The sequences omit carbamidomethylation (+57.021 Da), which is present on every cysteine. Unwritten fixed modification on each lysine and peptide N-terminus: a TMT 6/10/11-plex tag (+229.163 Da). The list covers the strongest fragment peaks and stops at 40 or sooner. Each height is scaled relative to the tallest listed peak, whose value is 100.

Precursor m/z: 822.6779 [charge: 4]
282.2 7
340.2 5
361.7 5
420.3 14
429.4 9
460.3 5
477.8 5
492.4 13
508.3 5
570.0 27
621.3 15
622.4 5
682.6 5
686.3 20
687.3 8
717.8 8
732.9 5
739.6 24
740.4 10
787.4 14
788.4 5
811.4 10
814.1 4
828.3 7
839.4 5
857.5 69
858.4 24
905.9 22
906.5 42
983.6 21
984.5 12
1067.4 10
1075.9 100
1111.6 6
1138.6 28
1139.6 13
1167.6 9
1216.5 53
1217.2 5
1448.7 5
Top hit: NPESTVPIAPELPPSTSTEQPVTPEPTSR - 90%
PTMs: only the fixed ones | Intensity explained: 75% | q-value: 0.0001 | From protein: Mediator of DNA damage checkpoint protein 1 (MDC1, Q14676) | Species: Homo sapiens | Order taken from the database: N1-V6, P10-L12, P13-T18, P21-V22, P24-E25, P26-R29
What each peak is: 460.3: y4, 686.3: y6 +PE, 787.4: y7 +T, 983.6: y9 +PV, 492.4: y9(2+), 1111.6: y10 +Q, 621.3: y11(2+) +E, 905.9: y17(2+), 1075.9: y20(2+) +PEL, 1167.6: y22(2+) +IA, 1216.5: y23(2+) +P, 429.4: b6(2+), 477.8: b7(2+) +P, 1067.4: b8 +I, 1138.6: b9 +A, 739.6: b12(2+) +PEL, 839.4: b6-H2O, 570.0: b9(2+) or b3, 857.5: b6 or y16(2+), 687.3: y6 isotope, 788.4: y7 isotope, 984.5: y9 isotope, 1139.6: b9 isotope

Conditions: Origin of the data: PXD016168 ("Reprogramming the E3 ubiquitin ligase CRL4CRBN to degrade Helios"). The sample was sourced from Homo sapiens. Conditions of this sample: run type: fraction series; strain: Jurkat; material: cells; health: T-cell acute lymphoblastic leukemia cell line; time: 4 hours; tmt channels: vehicle (DMSO) x3, ALV1 1 µM, ALV2 1 µM; fraction: 3. Digestion was done with trypsin. The instrument was Orbitrap Fusion Lumos, and the fragmentation method was CID. Fragment tolerance: 0.5 m/z.